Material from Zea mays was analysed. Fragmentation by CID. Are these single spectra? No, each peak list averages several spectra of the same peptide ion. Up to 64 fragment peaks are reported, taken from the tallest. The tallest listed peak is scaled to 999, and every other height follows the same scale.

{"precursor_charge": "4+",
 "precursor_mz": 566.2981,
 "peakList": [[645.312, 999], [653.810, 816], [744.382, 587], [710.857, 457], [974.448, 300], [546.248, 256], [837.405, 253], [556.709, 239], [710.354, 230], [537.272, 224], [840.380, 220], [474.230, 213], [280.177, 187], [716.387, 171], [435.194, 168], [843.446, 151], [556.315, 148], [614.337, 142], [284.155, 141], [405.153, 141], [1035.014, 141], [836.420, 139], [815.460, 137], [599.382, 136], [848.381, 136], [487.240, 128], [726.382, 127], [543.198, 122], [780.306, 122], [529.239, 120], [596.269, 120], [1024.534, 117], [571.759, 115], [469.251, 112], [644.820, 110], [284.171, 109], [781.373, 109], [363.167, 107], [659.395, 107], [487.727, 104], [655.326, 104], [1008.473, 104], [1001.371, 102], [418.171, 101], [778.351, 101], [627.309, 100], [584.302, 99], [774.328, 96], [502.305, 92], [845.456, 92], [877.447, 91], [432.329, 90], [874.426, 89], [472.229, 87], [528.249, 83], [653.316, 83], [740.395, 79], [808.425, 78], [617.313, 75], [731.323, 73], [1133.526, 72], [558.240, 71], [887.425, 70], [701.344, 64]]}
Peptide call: VPSVFDVVIFSVHGYFGQHK
Match confidence: almost certain, 99%
Other possibilities: none
Mods: none
Chemical formula: C109H156N26O27
Calculated mass: 2261.1633 Da
Intensity explained: 45%
Residues the ladder does not order: V1-S3, F5-D6, F10-V12, G14-F16, G17-Q18, H19-K20
Fragment annotation: 284.171 y2 | 469.251 y4 | 836.420 y7 | 487.240 y8^2 | 653.810 y11^2 | 710.354 y12^2 | 627.309 y16^3 | 284.155 b3 | 645.312 b6 | 744.382 b7 | 843.446 b8 | 528.249 y9-NH3^2 | 571.759 y10-NH3^2 | 644.820 y11-H2O^2 | 701.344 y12-H2O^2 | 1024.534 y18-H2O^2 | 726.382 b7-H2O | 617.313 a6 | 716.387 a7 | 815.460 a8 | 546.248 int(PSVFD)